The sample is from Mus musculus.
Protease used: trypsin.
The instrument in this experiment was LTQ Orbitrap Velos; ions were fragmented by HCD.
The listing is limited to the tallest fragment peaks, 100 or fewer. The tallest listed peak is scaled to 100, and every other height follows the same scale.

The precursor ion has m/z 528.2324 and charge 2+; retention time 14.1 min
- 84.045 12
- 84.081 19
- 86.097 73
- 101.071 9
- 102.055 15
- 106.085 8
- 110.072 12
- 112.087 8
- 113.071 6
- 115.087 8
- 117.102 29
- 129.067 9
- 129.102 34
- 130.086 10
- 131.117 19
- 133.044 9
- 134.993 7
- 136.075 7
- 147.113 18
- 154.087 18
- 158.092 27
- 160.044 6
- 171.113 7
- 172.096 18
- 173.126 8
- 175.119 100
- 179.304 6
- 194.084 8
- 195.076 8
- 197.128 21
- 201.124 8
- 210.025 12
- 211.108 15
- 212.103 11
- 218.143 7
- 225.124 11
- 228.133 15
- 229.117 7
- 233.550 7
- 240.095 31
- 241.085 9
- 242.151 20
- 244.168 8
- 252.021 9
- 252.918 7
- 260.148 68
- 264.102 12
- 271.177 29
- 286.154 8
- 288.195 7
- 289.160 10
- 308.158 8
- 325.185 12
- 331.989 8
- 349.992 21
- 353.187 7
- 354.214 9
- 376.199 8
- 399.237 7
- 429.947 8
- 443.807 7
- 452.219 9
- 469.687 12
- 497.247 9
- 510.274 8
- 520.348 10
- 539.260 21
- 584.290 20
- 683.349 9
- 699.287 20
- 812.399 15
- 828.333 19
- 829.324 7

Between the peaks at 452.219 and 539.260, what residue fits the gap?
The spacing comes out at 87.041. That corresponds to serine (S), residue mass 87.032.

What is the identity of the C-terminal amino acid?
Residue: arginine (R).

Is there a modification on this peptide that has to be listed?
Yes. To report: carbamidomethylation on C4.

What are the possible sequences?
VQEC(cam)SYNR
ID confidence: 99%
Runners-up: n/a

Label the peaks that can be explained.
175.119 = y(1) +R; 289.160 = y(2) +N; 452.219 = y(3) +Y; 539.260 = y(4) +S; 699.287 = y(5) +C(cam); 828.333 = y(6) +E; 228.133 = b(2) +VQ; 158.092 = y(1)-NH3; 469.687 = y(7)-H2O^2; 211.108 = b(2)-NH3; 84.045 = immonium E-H2O; 101.071 = immonium Q; 102.055 = immonium E; 112.087 = immonium R-NH3; 133.044 = immonium C(cam); 136.075 = immonium Y

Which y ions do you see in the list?
y1, y2, y3, y4, y5 and y6.

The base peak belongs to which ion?
m/z 175.119: y(1), the last residue (R), charge 1+.

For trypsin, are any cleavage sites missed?
It has none.